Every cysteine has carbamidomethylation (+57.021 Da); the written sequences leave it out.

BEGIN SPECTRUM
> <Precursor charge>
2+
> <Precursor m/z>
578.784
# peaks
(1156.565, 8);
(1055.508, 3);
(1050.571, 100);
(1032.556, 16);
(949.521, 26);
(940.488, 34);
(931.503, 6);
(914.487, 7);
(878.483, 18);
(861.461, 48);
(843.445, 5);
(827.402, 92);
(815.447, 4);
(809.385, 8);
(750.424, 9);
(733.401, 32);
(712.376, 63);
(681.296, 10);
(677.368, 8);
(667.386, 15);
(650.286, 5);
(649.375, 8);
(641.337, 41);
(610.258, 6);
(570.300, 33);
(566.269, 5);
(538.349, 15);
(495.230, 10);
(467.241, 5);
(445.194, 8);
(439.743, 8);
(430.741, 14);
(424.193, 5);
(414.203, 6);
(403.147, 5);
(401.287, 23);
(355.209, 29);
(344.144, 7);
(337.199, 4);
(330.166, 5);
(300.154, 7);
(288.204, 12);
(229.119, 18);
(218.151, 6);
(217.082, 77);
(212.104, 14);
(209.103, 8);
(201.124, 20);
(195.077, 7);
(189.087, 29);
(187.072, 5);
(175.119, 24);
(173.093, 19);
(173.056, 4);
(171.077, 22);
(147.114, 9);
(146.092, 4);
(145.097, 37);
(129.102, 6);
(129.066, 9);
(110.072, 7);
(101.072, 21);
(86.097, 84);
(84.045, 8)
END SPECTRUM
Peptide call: TDIDAASQHAK
Assignment confidence: 99%
Competing matches: none in contention
Monoisotopic mass: 1155.5520 Da
Share of listed intensity explained: 54%
Bonds covered: 9 of 10
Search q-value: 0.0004
Protein match: Uncharacterized protein (SMACR_01282, A0A8S8ZXI4)
Stretches of unproven order: S7-Q8
Fragment assignments: y1 (147.114), y2 (218.151), y3 (355.209), y5 (570.300), y6 (641.337), y7 (712.376), y8 (827.402), y8++ (414.203), y9 (940.488), y10 (1055.508), b2 (217.082), b3 (330.166), b4 (445.194), y1-H2O (129.102), y2-NH3 (201.124), y3-H2O (337.199), y8-H2O (809.385), a2 (189.087), precursor (1156.565), int(DA) (187.072), int(HA) (209.103), int(DI) (229.119), int(IDA) (300.154), int(DID) (344.144), int(ASQH) (424.193), imm. Q-NH3 (84.045), imm. L/I (86.097), imm. Q (101.072), imm. H (110.072)

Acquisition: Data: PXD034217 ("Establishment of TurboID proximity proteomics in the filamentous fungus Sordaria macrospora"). The analysed material came from Sordaria macrospora. Sample conditions: material: mycelium; medium: Sordaria Westergaard's medium with 50 nM biotin and 40 mg/L arginine; time: 4 days growth; treatment: biotin boost 10 µM, 30 min; extract: biotin affinity purification (Strep-Tactin). The protease used was trypsin. What were the spectra measured on? Q Exactive HF. Charge deconvolution was applied to those fragments whose charge was readable.